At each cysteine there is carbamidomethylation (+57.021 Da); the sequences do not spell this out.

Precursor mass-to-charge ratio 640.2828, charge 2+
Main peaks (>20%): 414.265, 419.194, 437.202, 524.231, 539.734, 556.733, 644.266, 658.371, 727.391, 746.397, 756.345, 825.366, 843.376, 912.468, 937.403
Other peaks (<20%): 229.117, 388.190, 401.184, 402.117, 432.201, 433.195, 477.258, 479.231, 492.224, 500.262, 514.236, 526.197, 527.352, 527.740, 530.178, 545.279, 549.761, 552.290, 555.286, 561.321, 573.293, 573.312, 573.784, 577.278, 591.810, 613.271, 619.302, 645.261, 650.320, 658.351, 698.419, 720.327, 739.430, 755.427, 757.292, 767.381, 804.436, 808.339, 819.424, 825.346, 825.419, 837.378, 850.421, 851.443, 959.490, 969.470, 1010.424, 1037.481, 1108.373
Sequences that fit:
1. S[Phospho]PHQLLSPSSF	99%
PTMs: phosphorylation on S1; Elemental formula: C54H83N14O20P; Theoretical neutral mass: 1278.5646 Da; Mass error: -10.6 ppm; Intensity explained: 37%; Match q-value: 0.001; Order not fixed by the main ion series: S1-H3, P8-S9, S10-F11
Marked peaks:
- 402.117: b3
- 419.194: y4-H2O
- 432.201: b4-H3PO4
- 437.202: y4
- 514.236: b9²⁺
- 524.231: y5
- 530.178: b4
- 545.279: b5-H3PO4
- 619.302: y6-H2O
- 658.371: b6-H3PO4
- 756.345: b6
- 825.366: b7-H2O
- 843.376: b7
- 1010.424: b9-NH3

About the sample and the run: Species: Homo sapiens. Protease used: trypsin. The data come from autoflex.